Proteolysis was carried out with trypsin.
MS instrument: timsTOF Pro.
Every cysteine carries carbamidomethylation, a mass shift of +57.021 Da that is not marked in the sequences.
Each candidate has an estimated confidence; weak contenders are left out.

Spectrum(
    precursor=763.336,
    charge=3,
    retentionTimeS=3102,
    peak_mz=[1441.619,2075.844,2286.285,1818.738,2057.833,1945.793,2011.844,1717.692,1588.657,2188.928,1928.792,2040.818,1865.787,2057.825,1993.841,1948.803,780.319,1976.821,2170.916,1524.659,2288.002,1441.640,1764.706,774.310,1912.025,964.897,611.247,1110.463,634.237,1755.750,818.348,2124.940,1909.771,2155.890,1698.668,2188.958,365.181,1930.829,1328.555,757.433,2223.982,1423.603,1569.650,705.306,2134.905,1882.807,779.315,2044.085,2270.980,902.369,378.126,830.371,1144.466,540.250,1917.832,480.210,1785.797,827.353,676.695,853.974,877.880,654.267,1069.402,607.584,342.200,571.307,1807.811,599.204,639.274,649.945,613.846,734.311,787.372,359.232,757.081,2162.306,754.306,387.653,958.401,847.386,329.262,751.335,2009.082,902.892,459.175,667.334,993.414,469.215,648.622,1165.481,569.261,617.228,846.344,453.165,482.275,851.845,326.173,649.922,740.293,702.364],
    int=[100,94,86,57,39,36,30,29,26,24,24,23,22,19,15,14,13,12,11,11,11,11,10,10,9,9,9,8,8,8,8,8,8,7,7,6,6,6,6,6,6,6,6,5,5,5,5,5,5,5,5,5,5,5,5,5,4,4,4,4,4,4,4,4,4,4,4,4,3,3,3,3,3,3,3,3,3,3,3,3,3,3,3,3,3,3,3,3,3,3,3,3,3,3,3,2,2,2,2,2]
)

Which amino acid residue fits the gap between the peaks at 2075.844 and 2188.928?
Observed difference: 113.084. Matching residue: leucine or isoleucine (L/I). Residue mass: 113.084.

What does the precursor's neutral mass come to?
It is 2286.986 Da, since (m/z − 1.00728) × 3 gives that value.

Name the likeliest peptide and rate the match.
1. VLEQTEM(+15.99)PSFHAQYMDSMK [0.99]

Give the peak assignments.
342.200 → b3
365.181 → y3
469.215 → int. PSFH
480.210 → y4
540.250 → int. PSFHA
571.307 → b5
611.247 → y5
774.310 → y6
847.386 → b7
902.369 → y7
964.897 → y16-H2O^2
1110.463 → y9
1423.603 → y12-H2O
1441.619 → y12
1524.659 → y13-CH4SO
1588.657 → y13
1717.692 → y14
1818.738 → y15
1882.807 → y16-CH4SO
1928.792 → y16-H2O
1993.841 → b17-NH3
2011.844 → y17-CH4SO
2057.833 → y17-H2O
2075.844 → y17
2170.916 → y18-H2O
2188.928 → y18
2288.002 → parent

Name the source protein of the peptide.
Uncharacterized LOC109111933 (si:rp71-15k1.1, A0A8C2FXC1, Cyprinus carpio), residues 247 to 265 (other genes whose proteins hold it: 1).